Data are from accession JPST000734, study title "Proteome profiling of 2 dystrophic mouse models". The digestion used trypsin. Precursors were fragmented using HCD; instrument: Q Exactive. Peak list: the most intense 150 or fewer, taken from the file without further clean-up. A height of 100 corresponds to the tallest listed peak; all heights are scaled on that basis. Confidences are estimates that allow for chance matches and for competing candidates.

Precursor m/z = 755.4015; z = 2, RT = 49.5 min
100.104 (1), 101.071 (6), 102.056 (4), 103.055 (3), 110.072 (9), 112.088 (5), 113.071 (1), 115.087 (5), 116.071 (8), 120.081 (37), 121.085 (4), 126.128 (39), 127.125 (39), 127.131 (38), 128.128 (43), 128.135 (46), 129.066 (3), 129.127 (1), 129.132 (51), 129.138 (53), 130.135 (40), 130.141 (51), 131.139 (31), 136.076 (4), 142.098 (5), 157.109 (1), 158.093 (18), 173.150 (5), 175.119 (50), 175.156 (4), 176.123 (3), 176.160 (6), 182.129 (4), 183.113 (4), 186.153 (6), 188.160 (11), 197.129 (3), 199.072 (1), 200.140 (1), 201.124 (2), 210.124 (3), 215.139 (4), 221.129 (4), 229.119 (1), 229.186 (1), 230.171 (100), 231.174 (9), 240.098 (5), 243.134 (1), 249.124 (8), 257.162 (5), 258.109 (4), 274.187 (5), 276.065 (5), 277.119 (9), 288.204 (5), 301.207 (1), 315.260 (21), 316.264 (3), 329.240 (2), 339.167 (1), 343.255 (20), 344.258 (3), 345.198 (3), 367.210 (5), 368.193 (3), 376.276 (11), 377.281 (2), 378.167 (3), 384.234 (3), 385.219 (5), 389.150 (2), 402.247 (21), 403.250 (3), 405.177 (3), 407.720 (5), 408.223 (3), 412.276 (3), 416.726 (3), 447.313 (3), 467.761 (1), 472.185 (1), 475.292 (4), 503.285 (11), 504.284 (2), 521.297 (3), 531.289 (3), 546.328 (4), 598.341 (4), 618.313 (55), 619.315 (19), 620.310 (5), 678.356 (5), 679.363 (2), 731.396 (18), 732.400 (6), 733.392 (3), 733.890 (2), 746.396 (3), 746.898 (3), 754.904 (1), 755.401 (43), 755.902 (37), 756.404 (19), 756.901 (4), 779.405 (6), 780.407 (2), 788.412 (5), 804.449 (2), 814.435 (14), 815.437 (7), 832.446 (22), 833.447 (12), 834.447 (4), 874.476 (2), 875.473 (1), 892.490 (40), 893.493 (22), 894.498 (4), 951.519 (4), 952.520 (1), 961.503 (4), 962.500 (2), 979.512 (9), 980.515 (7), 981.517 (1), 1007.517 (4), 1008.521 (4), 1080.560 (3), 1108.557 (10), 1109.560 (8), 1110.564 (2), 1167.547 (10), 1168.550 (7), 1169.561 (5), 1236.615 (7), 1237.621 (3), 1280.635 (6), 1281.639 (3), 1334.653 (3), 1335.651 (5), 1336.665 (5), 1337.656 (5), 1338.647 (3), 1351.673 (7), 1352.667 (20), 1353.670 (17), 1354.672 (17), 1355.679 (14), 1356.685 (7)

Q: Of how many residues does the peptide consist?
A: Length: 10 residues.

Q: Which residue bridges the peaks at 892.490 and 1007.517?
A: The distance between the peaks is 115.027, which fits the residue mass of aspartate (D), 115.027.

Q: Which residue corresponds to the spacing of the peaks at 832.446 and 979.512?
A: The separation is 147.066, consistent with phenylalanine (F) at residue mass 147.068.

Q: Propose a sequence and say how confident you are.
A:
1. [+229.1629]-LC[+57.0215]DLTFEQVR	99%

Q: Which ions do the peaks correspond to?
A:
immonium Q	101.071
immonium E	102.056
immonium R-NH3	112.088
immonium F	120.081
immonium F M+1	121.085
tag reporter	126.128
tag reporter	127.125
tag reporter	127.131
tag reporter	128.128
tag reporter	128.135
tag reporter	129.127
tag reporter	129.132
tag reporter	129.138
tag reporter	130.135
tag reporter	130.141
tag reporter	131.139
y1-H2O	157.109
y1-NH3	158.093
y1	175.119
y1 M+1	176.123
internal-LT-H2O	197.129
internal-DL-CO	201.124
internal-LT	215.139
internal-TF-CO	221.129
internal-DL	229.119
tag ion	230.171
tag ion M+1	231.174
internal-EQ-H2O	240.098
internal-TF	249.124
y2-NH3	257.162
internal-EQ	258.109
y2	274.187
internal-C[+57.0215]D	276.065
internal-FE	277.119
a1	315.260
a1 M+1	316.264
b1	343.255
b1 M+1	344.258
internal-TFE	378.167
y3-H2O	384.234
y3-NH3	385.219
internal-C[+57.0215]DL	389.150
y3	402.247
y3 M+1	403.250
internal-FEQ	405.177
a2	475.292
b2	503.285
b2 M+1	504.284
y4	531.289
b3	618.313
b3 M+1	619.315
y5	678.356
y5 M+1	679.363
b4	731.396
b4 M+1	732.400
prec-H2O(2+)	746.396
prec-H2O(2+) M+1	746.898
prec(2+)	755.401
prec(2+) M+1	755.902
prec(2+) M+2	756.404
prec(2+) M+3	756.901
y6	779.405
y6 M+1	780.407
a5	804.449
b5-H2O	814.435
b5-H2O M+1	815.437
b5	832.446
b5 M+1	833.447
b5 M+2	834.447
y7-H2O	874.476
y7-H2O M+1	875.473
y7	892.490
y7 M+1	893.493
y7 M+2	894.498
a6	951.519
a6 M+1	952.520
b6-H2O	961.503
b6-H2O M+1	962.500
b6	979.512
b6 M+1	980.515
b6 M+2	981.517
y8	1007.517
y8 M+1	1008.521
a7	1080.560
b7	1108.557
b7 M+1	1109.560
b7 M+2	1110.564
y9	1167.547
y9 M+1	1168.550
y9 M+2	1169.561
b8	1236.615
b8 M+1	1237.621

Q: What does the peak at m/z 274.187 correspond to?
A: That's y2 at m/z 274.187, in other words the last 2 residues (VR), charge 1+.

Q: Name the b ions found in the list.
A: b1, b2, b3, b4, b5, b6, b7 and b8.

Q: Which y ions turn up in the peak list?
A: y1, y2, y3, y4, y5, y6, y7, y8 and y9.